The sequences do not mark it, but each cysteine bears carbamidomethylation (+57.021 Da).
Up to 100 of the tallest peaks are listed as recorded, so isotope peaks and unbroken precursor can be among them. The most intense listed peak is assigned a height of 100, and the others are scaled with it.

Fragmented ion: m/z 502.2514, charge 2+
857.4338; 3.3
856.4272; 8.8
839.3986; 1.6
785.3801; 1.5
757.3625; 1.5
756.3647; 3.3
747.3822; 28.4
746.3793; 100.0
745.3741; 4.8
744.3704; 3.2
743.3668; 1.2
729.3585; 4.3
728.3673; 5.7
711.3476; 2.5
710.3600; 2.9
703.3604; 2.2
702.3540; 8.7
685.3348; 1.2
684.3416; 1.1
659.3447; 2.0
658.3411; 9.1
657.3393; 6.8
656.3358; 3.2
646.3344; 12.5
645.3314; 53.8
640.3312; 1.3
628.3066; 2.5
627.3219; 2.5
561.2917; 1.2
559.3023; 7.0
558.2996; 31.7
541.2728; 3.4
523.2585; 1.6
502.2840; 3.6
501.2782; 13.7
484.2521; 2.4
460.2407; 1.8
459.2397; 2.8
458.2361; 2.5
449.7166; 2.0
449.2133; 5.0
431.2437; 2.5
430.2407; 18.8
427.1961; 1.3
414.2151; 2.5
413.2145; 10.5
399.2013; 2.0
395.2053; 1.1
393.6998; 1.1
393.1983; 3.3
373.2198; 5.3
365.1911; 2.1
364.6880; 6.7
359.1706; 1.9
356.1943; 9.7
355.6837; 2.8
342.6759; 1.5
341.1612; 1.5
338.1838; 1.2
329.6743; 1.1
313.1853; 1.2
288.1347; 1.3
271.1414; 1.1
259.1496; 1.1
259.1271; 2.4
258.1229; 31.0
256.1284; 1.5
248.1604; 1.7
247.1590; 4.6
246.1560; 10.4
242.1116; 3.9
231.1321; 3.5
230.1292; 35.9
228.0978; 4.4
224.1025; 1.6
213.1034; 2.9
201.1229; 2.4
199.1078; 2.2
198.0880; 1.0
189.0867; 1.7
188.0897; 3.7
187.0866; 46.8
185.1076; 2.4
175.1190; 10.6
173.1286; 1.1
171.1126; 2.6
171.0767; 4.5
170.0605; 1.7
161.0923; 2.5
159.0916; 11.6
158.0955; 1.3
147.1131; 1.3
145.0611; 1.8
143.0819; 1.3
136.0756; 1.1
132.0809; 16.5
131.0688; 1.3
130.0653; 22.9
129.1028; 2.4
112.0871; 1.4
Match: AWTSGAGPTR (prob. 0.99)
Molecular formula: C43H66N14O14 | Intensity explained: 62% | Bonds covered: 6 of 9 | Observed mass: 1002.488 Da
Fragment matches: 112.0871 is Imm-R-NH3; 159.0916 is Imm-W; 161.0923 is int(TS-CO); 171.0767 is int(TS-H2O); 171.1126 is int(PT-CO); 175.1190 is y1; 189.0867 is int(TS); 199.1078 is int(PT); 230.1292 is a2; 231.1321 is a2 iso1; 256.1284 is int(GPT); 258.1229 is b2; 259.1271 is b2 iso1; 271.1414 is y6-NH3++; 288.1347 is int(WT); 341.1612 is b3-H2O; 356.1943 is y3-NH3; 359.1706 is b3; 364.6880 is y8-H2O++; 365.1911 is y8-H2O++ iso1; 373.2198 is y3; 413.2145 is y4-NH3; 414.2151 is y4-NH3 iso1; 430.2407 is y4; 431.2437 is y4 iso1; 484.2521 is y5-NH3; 541.2728 is y6-NH3; 558.2996 is y6; 559.3023 is y6 iso1; 627.3219 is y7-H2O; 628.3066 is y7-NH3; 645.3314 is y7; 646.3344 is y7 iso1; 728.3673 is y8-H2O; 729.3585 is y8-NH3; 746.3793 is y8; 747.3822 is y8 iso1
Probably co-isolated: SGLSPTPDAR [z=2] - 145.0611 is b2; 246.1560 is y2; 458.2361 is y4; 640.3312 is b7; 656.3358 is y6; 743.3668 is y7

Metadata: Conditions of this sample: run type: standard. Peptide fragmentation: HCD. The peptides are synthetic standards.